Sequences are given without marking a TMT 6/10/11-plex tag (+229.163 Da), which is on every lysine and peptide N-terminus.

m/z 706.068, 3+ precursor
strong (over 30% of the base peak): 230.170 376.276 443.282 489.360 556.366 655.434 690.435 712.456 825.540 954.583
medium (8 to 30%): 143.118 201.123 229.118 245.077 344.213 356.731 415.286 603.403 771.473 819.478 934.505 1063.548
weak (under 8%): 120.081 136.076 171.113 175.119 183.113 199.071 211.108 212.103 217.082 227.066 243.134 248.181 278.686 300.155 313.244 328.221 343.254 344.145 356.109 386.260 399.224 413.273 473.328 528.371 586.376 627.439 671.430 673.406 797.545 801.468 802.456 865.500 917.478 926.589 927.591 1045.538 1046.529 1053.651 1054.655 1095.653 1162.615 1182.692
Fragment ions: 143.12 (internal GI-CO) | 171.11 (internal GI) | 199.07 (internal ES-H2O) | 201.12 (internal EV-CO) | 211.11 (internal EV-H2O) | 217.08 (internal ES) | 227.07 (internal ED-H2O) | 229.12 (internal EV) | 230.17 (whole tag) | 243.13 (internal IE) | 245.08 (internal ED) | 300.16 (internal GIE) | 344.15 (internal VED) | 344.21 (b1+) | 376.28 (y1+) | 399.22 (internal VGIE) | 415.29 (a2+) | 443.28 (b2+) | 489.36 (y2+) | 528.37 (a3+) | 556.37 (b3+) | 586.38 (y3-NH3+) | 603.40 (y3+) | 627.44 (a4+) | 655.43 (b4+) | 673.41 (y4-NH3+) | 690.44 (y4+) | 712.46 (b5+) | 797.55 (a6+) | 801.47 (y5-H2O+) | 802.46 (y5-NH3+) | 819.48 (y5+) | 825.54 (b6+) | 917.48 (y6-NH3+) | 926.59 (a7+) | 927.59 (a7+ isotope) | 934.51 (y6+) | 954.58 (b7+) | 1045.54 (y7-H2O+) | 1046.53 (y7-NH3+) | 1053.65 (b8+) | 1054.66 (b8+ isotope) | 1063.55 (y7+) | 1162.62 (y8+) | 1182.69 (b9+)
Candidate: NVLVGIEVEDESNLK (firm)
Calculated monoisotopic mass: 2115.1829 Da | Share of listed intensity explained: 88% | Cleavages seen: 14 of 14 | Protein match: ubiquitinyl hydrolase 1 (CYLD, Q8SYF0) | Organism: Drosophila melanogaster | Order not shown by the fragments: none

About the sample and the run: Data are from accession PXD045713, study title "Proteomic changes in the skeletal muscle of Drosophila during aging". The biological material was derived from Drosophila melanogaster. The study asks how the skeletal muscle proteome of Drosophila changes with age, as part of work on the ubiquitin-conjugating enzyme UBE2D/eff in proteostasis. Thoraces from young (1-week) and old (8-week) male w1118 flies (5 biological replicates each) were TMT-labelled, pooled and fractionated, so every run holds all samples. Experimental condition: run type: fraction series; strain: w1118; material: thorax (skeletal muscle), male; mixed conditions: age 1 week and 8 weeks; fraction: 15. Protease: trypsin. MS/MS on Orbitrap Fusion, fragmentation by HCD.